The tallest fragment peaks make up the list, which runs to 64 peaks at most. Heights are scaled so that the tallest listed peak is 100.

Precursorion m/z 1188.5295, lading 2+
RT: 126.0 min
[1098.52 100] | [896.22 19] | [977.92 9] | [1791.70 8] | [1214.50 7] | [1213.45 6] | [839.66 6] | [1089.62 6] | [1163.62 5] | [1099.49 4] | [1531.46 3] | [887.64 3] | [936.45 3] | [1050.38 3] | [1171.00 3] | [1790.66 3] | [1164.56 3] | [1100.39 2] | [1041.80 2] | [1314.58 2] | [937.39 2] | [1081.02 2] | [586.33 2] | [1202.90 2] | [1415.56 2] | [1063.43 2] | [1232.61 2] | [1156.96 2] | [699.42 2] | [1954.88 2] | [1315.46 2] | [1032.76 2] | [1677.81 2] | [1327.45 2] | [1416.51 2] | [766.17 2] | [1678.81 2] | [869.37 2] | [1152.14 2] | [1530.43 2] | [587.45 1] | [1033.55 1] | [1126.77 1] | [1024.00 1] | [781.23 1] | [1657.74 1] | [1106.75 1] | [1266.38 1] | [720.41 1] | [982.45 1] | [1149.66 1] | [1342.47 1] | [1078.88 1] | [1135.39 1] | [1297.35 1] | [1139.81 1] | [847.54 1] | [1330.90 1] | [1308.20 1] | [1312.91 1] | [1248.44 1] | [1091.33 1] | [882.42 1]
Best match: [+229.1629]-NESC[+57.0215]SENYTTDFIYQLY
Estimated confidence: 0.90
Chemical formula: C102[13C]4H151N22[15N]O37S | Calculated monoisotopic mass: 2375.0466 Da | Explained intensity: 12% | Bonds covered: 6 of 16 | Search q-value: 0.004 | Protein: ATP-dependent 6-phosphofructokinase, platelet type (PFKP, Q01813) | Protein positions: 638-654 | Measured neutral mass: 2375.044 Da | Peptide ends: one end was not made by the enzyme
What each peak is: 1213.45 is b8 | 1163.62 is y9 | 936.45 is b6 | 1050.38 is b7 | 1790.66 is b13 | 1164.56 is y9+i | 1314.58 is b9 | 586.33 is y4 | 1415.56 is b10 | 1315.46 is b9+i | 1416.51 is b10+i

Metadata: Sample: Homo sapiens. Experimental condition: fraction: 17. Digested with trypsin. Instrument: Orbitrap Fusion Lumos (fragmentation by CID). Low-resolution MS/MS; allow 0.5 m/z on fragment masses.